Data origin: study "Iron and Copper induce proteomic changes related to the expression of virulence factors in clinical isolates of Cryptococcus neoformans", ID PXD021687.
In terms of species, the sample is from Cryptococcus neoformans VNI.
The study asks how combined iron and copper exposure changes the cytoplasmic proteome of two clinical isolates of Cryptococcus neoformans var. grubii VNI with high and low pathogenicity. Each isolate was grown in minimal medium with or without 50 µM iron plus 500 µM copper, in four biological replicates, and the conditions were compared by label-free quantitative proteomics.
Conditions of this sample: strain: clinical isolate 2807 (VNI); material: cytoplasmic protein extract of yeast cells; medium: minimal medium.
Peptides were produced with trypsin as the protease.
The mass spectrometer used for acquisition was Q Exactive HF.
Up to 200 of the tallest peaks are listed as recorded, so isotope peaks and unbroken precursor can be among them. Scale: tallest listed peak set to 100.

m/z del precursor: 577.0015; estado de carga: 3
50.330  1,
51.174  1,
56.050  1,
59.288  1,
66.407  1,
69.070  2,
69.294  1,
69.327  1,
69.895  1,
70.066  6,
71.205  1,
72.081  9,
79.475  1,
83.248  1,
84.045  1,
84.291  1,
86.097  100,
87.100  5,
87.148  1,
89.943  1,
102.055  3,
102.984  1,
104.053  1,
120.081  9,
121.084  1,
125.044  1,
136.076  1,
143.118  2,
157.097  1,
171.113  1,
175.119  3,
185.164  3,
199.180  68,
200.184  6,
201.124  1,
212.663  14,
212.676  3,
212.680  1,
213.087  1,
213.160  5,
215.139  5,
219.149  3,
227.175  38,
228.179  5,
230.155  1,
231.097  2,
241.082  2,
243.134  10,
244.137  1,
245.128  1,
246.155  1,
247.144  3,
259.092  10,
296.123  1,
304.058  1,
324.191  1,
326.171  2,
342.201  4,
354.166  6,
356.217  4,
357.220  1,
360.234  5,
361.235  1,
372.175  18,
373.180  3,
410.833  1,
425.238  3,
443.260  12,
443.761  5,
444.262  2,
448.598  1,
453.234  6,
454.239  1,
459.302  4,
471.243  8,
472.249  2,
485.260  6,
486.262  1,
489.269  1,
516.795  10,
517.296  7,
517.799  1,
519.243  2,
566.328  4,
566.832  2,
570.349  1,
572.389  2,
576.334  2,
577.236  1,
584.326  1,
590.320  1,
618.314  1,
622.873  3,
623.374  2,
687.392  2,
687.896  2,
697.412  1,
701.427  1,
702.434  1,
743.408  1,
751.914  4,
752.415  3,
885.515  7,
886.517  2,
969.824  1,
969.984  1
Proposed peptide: ILEELVFPSEIVGKR
How sure: 99%
Theoretical neutral mass: 1727.9822 Da; Error: +0.3 ppm; Matched intensity: 87%; Bond coverage: 11 of 14; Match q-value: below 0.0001; Protein: 40S ribosomal protein S7 (CNAG_04445, J9VZI7); Residues: 133-147; Organism: Cryptococcus neoformans; Neutral mass: 1727.983 Da; Order taken from the database: P8-S9, G13-K14
Ions assigned:
ion	m/z
y1	175.119
y3	360.234
y4	459.302
y4(2+)	230.155
y5	572.389
y6	701.427
y8	885.515
y8(2+)	443.260
y9(2+)	516.795
y10(2+)	566.328
y11(2+)	622.873
y12(2+)	687.392
y13(2+)	751.914
b2	227.175
b3	356.217
b4	485.260
b6	697.412
a2	199.180
int. VG	157.097
int. LV-CO	185.164
int. LV	213.160
int. LE-CO	215.139
int. VF-CO	219.149
int. EE-CO	231.097
int. EE-H2O	241.082
int. LE	243.134
int. FP	245.128
int. VF	247.144
int. EE	259.092
int. ELV-H2O	324.191
int. ELV	342.201
int. LEE-H2O	354.166
int. LEE	372.175
int. EELV	471.243
int. ELVF	489.269
immonium P	70.066
immonium V	72.081
immonium E-H2O	84.045
immonium L/I	86.097
immonium E	102.055
immonium F	120.081
immonium L/I+i	87.100
immonium F+i	121.084
a2+i	200.184
b2+i	228.179
int. LE+i	244.137
b3+i	357.220
y3+i	361.235
int. LEE+i	373.180
y8(2+)+i	443.761
y8(2+)+2i	444.262
int. EELV+i	472.249
b4+i	486.262
y9(2+)+i	517.296
y9(2+)+2i	517.799
y10(2+)+i	566.832
y11(2+)+i	623.374
y12(2+)+i	687.896
y13(2+)+i	752.415
y8+i	886.517